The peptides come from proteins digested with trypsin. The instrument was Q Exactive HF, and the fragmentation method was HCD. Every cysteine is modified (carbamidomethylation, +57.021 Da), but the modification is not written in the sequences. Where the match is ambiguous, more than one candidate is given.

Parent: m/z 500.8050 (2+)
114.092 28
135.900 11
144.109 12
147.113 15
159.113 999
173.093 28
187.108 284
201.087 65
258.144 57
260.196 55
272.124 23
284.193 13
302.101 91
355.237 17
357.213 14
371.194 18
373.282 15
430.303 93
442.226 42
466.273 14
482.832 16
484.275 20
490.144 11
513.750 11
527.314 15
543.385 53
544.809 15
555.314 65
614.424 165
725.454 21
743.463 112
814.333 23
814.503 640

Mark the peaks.
y1 +K at 147.113, y2 +L at 260.196, y3 +I at 373.282, y4 +G at 430.303, y5 +L at 543.385, y6 +A at 614.424, y7 +E at 743.463, y8 +A at 814.503, b2 +SV at 187.108, b3 +A at 258.144, y7-18 at 725.454, a2 at 159.113, AE-28 internal at 173.093, AE internal at 201.087, AEA internal at 272.124, VAEA internal at 371.194

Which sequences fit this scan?
1. SVAEALGILK [99%]

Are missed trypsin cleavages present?
Missed cleavages: none.

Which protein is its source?
Large ribosomal subunit protein uL22 (rplV, A0A3S6QT90, Liquorilactobacillus nagelii), residues 33 to 42 (not unique: other genes encoding it, 1).

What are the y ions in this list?
y1, y2, y3, y4, y5, y6, y7 and y8.

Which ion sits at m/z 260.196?
m/z 260.196 corresponds to y2, i.e. the last 2 residues (LK), charge 1+.